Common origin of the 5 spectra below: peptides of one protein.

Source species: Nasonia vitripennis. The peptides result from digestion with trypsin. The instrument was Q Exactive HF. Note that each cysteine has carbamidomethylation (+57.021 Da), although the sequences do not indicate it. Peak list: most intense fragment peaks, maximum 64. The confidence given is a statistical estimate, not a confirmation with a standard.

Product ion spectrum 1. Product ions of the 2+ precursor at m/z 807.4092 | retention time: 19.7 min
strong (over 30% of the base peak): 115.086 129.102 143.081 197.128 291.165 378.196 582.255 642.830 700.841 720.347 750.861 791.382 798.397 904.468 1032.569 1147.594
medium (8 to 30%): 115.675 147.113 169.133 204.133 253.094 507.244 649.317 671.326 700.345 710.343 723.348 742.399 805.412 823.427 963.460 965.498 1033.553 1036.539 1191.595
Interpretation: ITDHDKLAAAAESSGK
Conf.: 0.99
Labelled peaks:
mz,ion
147.113,y1
204.133,y2
291.165,y3
378.196,y4
507.244,y5
649.317,y7
720.347,y8
791.382,y9
904.468,y10
1032.569,y11
1147.594,y12
642.830,y13 2+
700.345,y14 2+
750.861,y15 2+
582.255,b5
710.343,b6
823.427,b7
965.498,b9
1036.539,b10
129.102,y1-H2O
197.128,b2-H2O
805.412,b7-H2O
798.397,p-H2O 2+
115.086,internal-AA-CO
143.081,internal-AA
253.094,internal-DH
700.841,y14 2+ M+1

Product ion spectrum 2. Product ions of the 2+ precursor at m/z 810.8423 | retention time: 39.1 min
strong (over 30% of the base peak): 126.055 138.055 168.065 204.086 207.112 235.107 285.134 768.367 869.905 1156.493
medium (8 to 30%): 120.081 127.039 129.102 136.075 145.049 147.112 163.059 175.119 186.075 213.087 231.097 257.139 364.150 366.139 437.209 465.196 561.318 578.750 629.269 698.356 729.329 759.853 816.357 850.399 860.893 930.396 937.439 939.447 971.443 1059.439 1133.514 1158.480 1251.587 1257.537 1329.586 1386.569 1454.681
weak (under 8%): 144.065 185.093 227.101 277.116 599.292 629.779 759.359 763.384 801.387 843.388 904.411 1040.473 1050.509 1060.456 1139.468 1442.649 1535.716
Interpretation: SFETPENSNSSYMK
Conf.: 0.99
Labelled peaks:
mz,ion
147.112,y1
729.329,y6
816.357,y7
930.396,y8
1059.439,y9
1156.493,y10
578.750,y10 2+
1257.537,y11
629.269,y11 2+
1386.569,y12
235.107,b2
364.150,b3
465.196,b4
129.102,y1-H2O
1139.468,y10-NH3
207.112,a2
120.081,immonium F
136.075,immonium Y

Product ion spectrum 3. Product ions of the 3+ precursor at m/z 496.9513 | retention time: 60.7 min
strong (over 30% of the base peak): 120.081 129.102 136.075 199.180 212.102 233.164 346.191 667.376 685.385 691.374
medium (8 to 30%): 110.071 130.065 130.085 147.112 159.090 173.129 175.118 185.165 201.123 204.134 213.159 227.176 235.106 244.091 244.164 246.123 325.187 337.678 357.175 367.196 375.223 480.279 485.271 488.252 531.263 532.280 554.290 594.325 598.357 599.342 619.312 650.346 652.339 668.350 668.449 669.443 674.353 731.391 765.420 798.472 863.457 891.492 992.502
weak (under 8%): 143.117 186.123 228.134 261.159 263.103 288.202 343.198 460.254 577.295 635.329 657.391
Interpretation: KLNEISLPNLYGK
Conf.: 0.99
Labelled peaks:
mz,ion
147.112,y1
204.134,y2
367.196,y3
480.279,y4
594.325,y5
691.374,y6
346.191,y6 2+
891.492,y8
485.271,b4
598.357,b5
685.385,b6
343.198,b6 2+
798.472,b7
129.102,y1-H2O
130.085,y1-NH3
186.123,y2-H2O
577.295,y5-NH3
674.353,y6-NH3
337.678,y6-NH3 2+
667.376,b6-H2O
668.350,b6-NH3
657.391,a6
173.129,internal-IS-CO
201.123,internal-IS
212.102,internal-PN
228.134,internal-LN
244.091,internal-NE
325.187,internal-LPN
357.175,internal-LNE
488.252,internal-PNLY
136.075,immonium Y

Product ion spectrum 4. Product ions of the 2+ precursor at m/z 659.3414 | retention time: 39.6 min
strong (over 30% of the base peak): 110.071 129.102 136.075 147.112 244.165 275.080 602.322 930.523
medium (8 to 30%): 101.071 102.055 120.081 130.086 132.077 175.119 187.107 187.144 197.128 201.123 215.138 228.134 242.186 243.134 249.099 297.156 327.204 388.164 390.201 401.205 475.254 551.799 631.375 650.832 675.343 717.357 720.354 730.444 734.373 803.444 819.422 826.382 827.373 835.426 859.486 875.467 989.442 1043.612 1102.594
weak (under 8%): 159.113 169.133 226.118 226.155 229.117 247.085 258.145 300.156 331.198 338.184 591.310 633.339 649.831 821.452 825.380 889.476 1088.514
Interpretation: NCLAEVLKNEK
Conf.: 0.90
Labelled peaks:
mz,ion
147.112,y1
390.201,y3
631.375,y5
730.444,y6
859.486,y7
930.523,y8
1043.612,y9
602.322,y10 2+
275.080,b2
388.164,b3
129.102,y1-H2O
130.086,y1-NH3
258.145,y2-H2O
247.085,a2
650.832,p-NH3 2+
300.156,internal-AEV
102.055,immonium E

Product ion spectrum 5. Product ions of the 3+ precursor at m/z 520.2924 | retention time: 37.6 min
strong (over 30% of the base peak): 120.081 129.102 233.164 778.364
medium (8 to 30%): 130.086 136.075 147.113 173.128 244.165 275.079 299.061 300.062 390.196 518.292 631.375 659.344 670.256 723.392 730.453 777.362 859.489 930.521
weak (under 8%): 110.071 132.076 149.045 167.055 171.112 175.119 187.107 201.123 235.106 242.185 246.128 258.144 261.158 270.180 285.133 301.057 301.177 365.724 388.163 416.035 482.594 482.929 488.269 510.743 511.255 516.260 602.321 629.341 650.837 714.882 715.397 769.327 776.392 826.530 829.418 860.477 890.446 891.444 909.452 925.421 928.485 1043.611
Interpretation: IKNCLAEVLKNEK
Conf.: 0.99
Labelled peaks:
mz,ion
147.113,y1
390.196,y3
518.292,y4
631.375,y5
730.453,y6
365.724,y6 2+
859.489,y7
930.521,y8
1043.611,y9
602.321,y10 2+
659.344,y11 2+
723.392,y12 2+
482.594,y12 3+
242.185,b2
516.260,b4
629.341,b5
829.418,b7
928.485,b8
129.102,y1-H2O
130.086,y1-NH3
258.144,y2-H2O
650.837,y11-NH3 2+
714.882,y12-NH3 2+
388.163,internal-NCL
482.929,y12 3+ M+1

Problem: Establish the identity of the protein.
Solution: Uncharacterized protein (100679446, A0A7M7H2G0).

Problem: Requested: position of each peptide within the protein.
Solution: ITDHDKLAAAAESSGK (6-21), KLNEISLPNLYGK (257-269), SFETPENSNSSYMK (338-351), IKNCLAEVLKNEK (417-429), NCLAEVLKNEK (419-429).

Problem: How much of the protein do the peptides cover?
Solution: Together they cover 56 out of 477 residues (12%).